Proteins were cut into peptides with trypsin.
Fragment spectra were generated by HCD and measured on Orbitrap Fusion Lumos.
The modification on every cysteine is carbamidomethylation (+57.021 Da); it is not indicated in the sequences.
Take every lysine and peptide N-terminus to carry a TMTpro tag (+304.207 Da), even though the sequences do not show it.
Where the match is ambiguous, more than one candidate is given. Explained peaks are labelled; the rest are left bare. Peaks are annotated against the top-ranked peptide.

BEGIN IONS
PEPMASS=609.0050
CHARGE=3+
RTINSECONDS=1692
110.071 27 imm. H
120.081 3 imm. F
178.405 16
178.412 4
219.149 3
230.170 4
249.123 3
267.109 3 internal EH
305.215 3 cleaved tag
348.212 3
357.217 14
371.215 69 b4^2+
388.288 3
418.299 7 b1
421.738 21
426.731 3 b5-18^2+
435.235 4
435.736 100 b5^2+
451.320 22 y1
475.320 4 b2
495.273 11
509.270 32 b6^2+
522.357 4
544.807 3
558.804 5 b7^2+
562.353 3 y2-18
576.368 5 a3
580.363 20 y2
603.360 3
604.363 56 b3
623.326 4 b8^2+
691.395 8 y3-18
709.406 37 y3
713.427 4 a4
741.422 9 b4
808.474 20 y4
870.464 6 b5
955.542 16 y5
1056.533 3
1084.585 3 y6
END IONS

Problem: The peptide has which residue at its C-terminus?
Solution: Lysine (K)

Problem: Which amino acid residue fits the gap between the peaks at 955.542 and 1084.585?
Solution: It works out to 129.043, which fits glutamate (E) (residue mass 129.043).

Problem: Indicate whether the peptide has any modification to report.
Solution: No, there is none to report.

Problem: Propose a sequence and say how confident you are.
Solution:
* LGEHEFVEEK (99%)

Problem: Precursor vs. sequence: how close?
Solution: By calculation the m/z is 609.0044, which means an error of +0.9 ppm.

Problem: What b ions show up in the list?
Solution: b1, b2, b3, b4, b5, b6, b7 and b8.

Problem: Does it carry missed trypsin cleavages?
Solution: No missed sites.